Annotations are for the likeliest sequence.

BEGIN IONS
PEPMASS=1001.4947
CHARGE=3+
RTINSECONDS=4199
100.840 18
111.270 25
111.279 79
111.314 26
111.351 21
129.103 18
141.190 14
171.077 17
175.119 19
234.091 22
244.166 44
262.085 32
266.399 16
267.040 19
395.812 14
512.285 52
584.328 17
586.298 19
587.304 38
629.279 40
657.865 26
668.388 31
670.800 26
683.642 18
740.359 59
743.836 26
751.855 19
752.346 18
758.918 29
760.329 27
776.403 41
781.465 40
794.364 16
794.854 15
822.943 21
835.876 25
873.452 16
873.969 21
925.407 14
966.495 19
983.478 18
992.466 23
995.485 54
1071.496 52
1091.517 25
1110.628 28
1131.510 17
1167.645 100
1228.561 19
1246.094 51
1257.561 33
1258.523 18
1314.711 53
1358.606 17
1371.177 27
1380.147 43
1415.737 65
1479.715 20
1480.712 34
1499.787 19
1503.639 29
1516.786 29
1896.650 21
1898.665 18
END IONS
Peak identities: y1-H2O at 129.103, a2 at 234.091, y2 at 244.166, b2 at 262.085, y5 at 512.285, y11++ at 584.328, b12++ at 629.279, y12++ at 657.865, y6 at 668.388, b13-H2O++ at 670.800, b14++ at 743.836, y14++ at 758.918, y7 at 781.465, b15++ at 794.364, y15++ at 822.943, b16-H2O++ at 835.876, y16++ at 873.452, y18++ at 966.495, p-H2O+++ at 995.485, b10 at 1071.496, y10 at 1110.628, y11 at 1167.645, b23++ at 1246.094, b12 at 1257.561, y12 at 1314.711, b13 at 1358.606, y26++ at 1371.177, b26++ at 1380.147, y13 at 1415.737, y14-NH3 at 1499.787, y14 at 1516.786
Peptide: C(cam)TPVRDDGVAGETQTTFGSEIIRPGNPK
P(correct): 90%
Could also be: none in contention
PTMs: carbamidomethylation on C1 | Precursor mass error: +2.0 ppm | Share of listed intensity explained: 57% | Bond coverage: 13 of 27 | Taxon: Marchantia polymorpha | Observed mass: 3001.462 Da | Order taken from the database: C1-T2, P3-A10, G11-E12, S19-I21, P24-N26, P27-K28

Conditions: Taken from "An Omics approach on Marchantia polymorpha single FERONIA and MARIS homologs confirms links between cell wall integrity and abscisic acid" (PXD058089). This sample is of Marchantia polymorpha origin. Experimental condition: run type: fraction series; material: thallus with rhizoids; pooled conditions: Tak-1, Tak-2, Mpfer-1, Mpmri-1; extract: strong cation exchange fractionation; fraction: SCX fraction 8. The proteins underwent trypsin digestion. Acquisition: HCD on Q Exactive Plus.